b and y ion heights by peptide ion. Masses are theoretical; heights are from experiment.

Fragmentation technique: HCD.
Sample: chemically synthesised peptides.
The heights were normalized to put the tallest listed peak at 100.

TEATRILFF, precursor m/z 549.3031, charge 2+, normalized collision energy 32
166.086 | 29 y1
231.098 | 32 b2
280.145 | 2 b5 2+
302.135 | 3 b3
313.155 | 26 y2
336.687 | 6 b6 2+
393.229 | 3 b7 2+
403.182 | 1 b4
426.239 | 1 y3
466.764 | 1 b8 2+
559.283 | 14 b5
672.367 | 20 b6
695.424 | 4 y5
785.452 | 54 b7
796.472 | 18 y6
867.509 | 100 y7
932.520 | 23 b8
996.551 | 9 y8

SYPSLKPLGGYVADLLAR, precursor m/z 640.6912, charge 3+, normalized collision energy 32
175.119 | 6 y1
236.666 | 1 y4 2+
246.156 | 8 y2
251.103 | 17 b2
329.698 | 1 y6 2+
359.240 | 13 y3
379.232 | 4 y7 2+
443.755 | 14 b8 2+
460.764 | 1 y8 2+
472.324 | 30 y4
587.351 | 45 y5
622.854 | 11 y12 2+
658.388 | 100 y6
686.901 | 14 y13 2+
743.443 | 5 y14 2+
757.457 | 26 y7
786.959 | 15 y15 2+
835.485 | 71 y16 2+
886.503 | 1 b8
920.520 | 4 y8
977.541 | 4 y9
1000.546 | 3 b10
1034.563 | 10 y10
1147.647 | 3 y11
1163.609 | 4 b11
1244.700 | 63 y12
1372.795 | 1 y13

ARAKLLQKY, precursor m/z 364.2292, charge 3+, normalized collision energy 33
182.081 | 48 y1
228.146 | 34 b2
270.684 | 42 b5 2+
299.183 | 14 b3
310.176 | 51 y2
327.227 | 7 b6 2+
427.278 | 100 b4
438.235 | 9 y3
540.362 | 26 b5
551.319 | 12 y4
653.446 | 17 b6
781.504 | 12 b7

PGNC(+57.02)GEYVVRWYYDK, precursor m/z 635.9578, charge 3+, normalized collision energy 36
147.113 | 100 y1
155.081 | 68 b2
262.140 | 73 y2
269.124 | 45 b3
425.203 | 39 y3
429.155 | 12 b4
564.795 | 5 y8 2+
566.764 | 32 b10 2+
588.266 | 16 y4
615.219 | 24 b6
646.327 | 22 y9 2+
659.803 | 17 b11 2+
739.359 | 13 y11 2+
741.335 | 7 b12 2+
774.346 | 7 y5
778.282 | 18 b7
819.375 | 11 y12 2+
904.907 | 21 y14 2+
930.447 | 26 y6
1029.515 | 39 y7
1128.584 | 28 y8
1291.647 | 23 y9
1420.690 | 4 y10
1477.711 | 13 y11

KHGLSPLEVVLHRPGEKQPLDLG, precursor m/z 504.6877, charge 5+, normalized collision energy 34
175.104 | 7 b5 3+
189.123 | 81 y2
218.637 | 5 b4 2+
262.153 | 34 b5 2+
266.161 | 31 b2
310.679 | 86 b6 2+
323.183 | 13 b3
367.221 | 47 b7 2+
417.234 | 11 y4
431.743 | 100 b8 2+
436.267 | 19 b4
481.277 | 74 b9 2+
489.625 | 5 b13 3+
514.287 | 37 y5
520.295 | 6 y14 3+
523.299 | 66 b5
530.811 | 26 b10 2+
587.353 | 11 b11 2+
605.333 | 19 y11 2+
626.695 | 17 b17 3+
634.027 | 7 y17 3+
642.346 | 7 y6
666.377 | 14 y18 3+
669.381 | 18 b18 3+
673.862 | 38 y12 2+
730.404 | 38 y13 2+
733.436 | 33 b7
733.933 | 11 b13 2+
779.939 | 23 y14 2+
829.473 | 17 y15 2+
862.478 | 49 b8
893.994 | 11 y16 2+
950.536 | 9 y17 2+
961.547 | 20 b9

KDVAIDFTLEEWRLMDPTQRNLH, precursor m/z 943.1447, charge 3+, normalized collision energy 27
156.077 | 54 y1
244.129 | 19 b2
269.161 | 6 y2
343.198 | 21 b3
414.235 | 18 b4
433.236 | 7 y7 2+
527.319 | 21 b5
642.346 | 17 b6
783.902 | 21 y12 2+
848.423 | 12 y13 2+
865.464 | 100 y7
912.944 | 6 y14 2+
969.486 | 8 y15 2+
981.985 | 81 b16 2+
1020.010 | 15 y16 2+
1093.544 | 45 y17 2+
1151.058 | 59 y18 2+
1207.600 | 30 y19 2+
1243.118 | 35 y20 2+
1292.652 | 19 y21 2+
1350.166 | 19 y22 2+

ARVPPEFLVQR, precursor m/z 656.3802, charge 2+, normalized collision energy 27
175.119 | 100 y1
228.146 | 37 b2
303.178 | 17 y2
327.214 | 45 b3
455.761 | 14 b8 2+
493.277 | 87 y8 2+
542.811 | 9 y9 2+
650.362 | 37 b6
662.398 | 31 y5
797.430 | 15 b7
888.494 | 21 y7
910.515 | 23 b8
985.547 | 99 y8
1009.583 | 33 b9
1084.615 | 47 y9
1137.641 | 34 b10

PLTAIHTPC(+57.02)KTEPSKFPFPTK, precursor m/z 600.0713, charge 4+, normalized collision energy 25
147.113 | 13 y1
211.144 | 23 b2
295.171 | 6 y5 2+
317.190 | 7 b6 2+
345.213 | 12 y3
367.713 | 14 b7 2+
368.705 | 5 y6 2+
492.282 | 4 y4
496.313 | 4 b5
524.795 | 17 y9 2+
554.628 | 7 b15 3+
555.289 | 15 y14 3+
588.971 | 10 y15 3+
589.316 | 36 y10 2+
589.334 | 36 y5
603.650 | 11 b16 3+
634.657 | 7 y16 3+
672.352 | 10 y17 3+
675.348 | 6 b12 2+
696.031 | 15 y18 3+
723.874 | 5 b13 2+
729.714 | 100 y19 3+
736.403 | 8 y6
767.408 | 22 y20 3+
832.429 | 26 y14 2+
882.953 | 6 y15 2+
1048.583 | 5 y9

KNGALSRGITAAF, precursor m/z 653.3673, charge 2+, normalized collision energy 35
166.086 | 93 y1
237.123 | 52 y2
243.145 | 23 b2
300.167 | 5 b3
308.160 | 3 y3
364.214 | 1 b7 2+
371.204 | 4 b4
392.725 | 4 b8 2+
409.208 | 3 y4
449.267 | 13 b9 2+
468.269 | 2 y9 2+
484.288 | 5 b5
499.791 | 31 b10 2+
503.788 | 3 y10 2+
535.309 | 53 b11 2+
570.828 | 49 b12 2+
571.320 | 29 b6
727.421 | 4 b7
735.415 | 6 y7
784.442 | 5 b8
822.447 | 24 y8
897.526 | 12 b9
935.531 | 27 y9
998.574 | 6 b10
1006.568 | 14 y10
1063.589 | 76 y11
1069.611 | 11 b11
1140.648 | 8 b12
1177.632 | 100 y12

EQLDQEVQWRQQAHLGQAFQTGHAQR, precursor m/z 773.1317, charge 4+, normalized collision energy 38
175.119 | 81 y1
256.140 | 14 y4 2+
258.108 | 87 b2
284.651 | 10 y5 2+
374.215 | 51 y3
399.204 | 11 y7 2+
472.738 | 9 y8 2+
486.219 | 10 b4
511.274 | 34 y4
568.295 | 80 y5
572.286 | 9 y10 2+
645.333 | 12 y17 3+
669.343 | 81 y6
725.869 | 15 y13 2+
797.401 | 60 y7
944.470 | 70 y8
945.466 | 51 b15 2+
1015.507 | 39 y9
1060.536 | 15 y18 2+
1124.565 | 25 y19 2+
1143.565 | 23 y10
1200.587 | 100 y11
1313.671 | 39 y12

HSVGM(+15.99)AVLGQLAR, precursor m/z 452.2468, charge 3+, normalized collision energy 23
175.119 | 3 y1
225.098 | 1 b2
244.153 | 2 y4 2+
246.156 | 4 y2
264.615 | 18 b5 2+
272.664 | 2 y5 2+
300.134 | 28 b6 2+
324.167 | 1 b3
329.206 | 14 y6 2+
349.668 | 27 b7 2+
359.240 | 7 y3
378.740 | 2 y7 2+
381.188 | 5 b4
406.210 | 4 b8 2+
434.721 | 2 b9 2+
487.299 | 9 y4
528.224 | 21 b5
544.320 | 80 y5
555.292 | 1 b11 2+
599.261 | 79 b6
657.404 | 100 y6
698.329 | 40 b7
756.473 | 5 y7
811.413 | 2 b8
827.510 | 2 y8
868.435 | 1 b9
996.493 | 1 b10

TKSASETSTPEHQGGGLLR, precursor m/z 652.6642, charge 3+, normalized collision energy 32
175.119 | 14 y1
230.150 | 49 b2
288.203 | 2 y2
317.182 | 11 b3
388.219 | 4 b4
419.238 | 24 y8 2+
458.309 | 2 y4
475.251 | 2 b5
483.759 | 2 y9 2+
515.330 | 4 y5
532.286 | 39 y10 2+
572.352 | 50 y6
582.810 | 15 y11 2+
604.294 | 2 b6
626.326 | 10 y12 2+
628.791 | 3 b12 2+
676.849 | 20 y13 2+
700.410 | 44 y7
721.331 | 2 b14 2+
741.371 | 12 y14 2+
784.887 | 34 y15 2+
792.373 | 3 b8
820.405 | 26 y16 2+
834.895 | 2 b17 2+
837.469 | 27 y8
863.921 | 100 y17 2+
893.421 | 6 b9
966.512 | 8 y9
1063.564 | 95 y10
1119.516 | 5 b11
1164.612 | 12 y11
1251.644 | 16 y12
1352.692 | 10 y13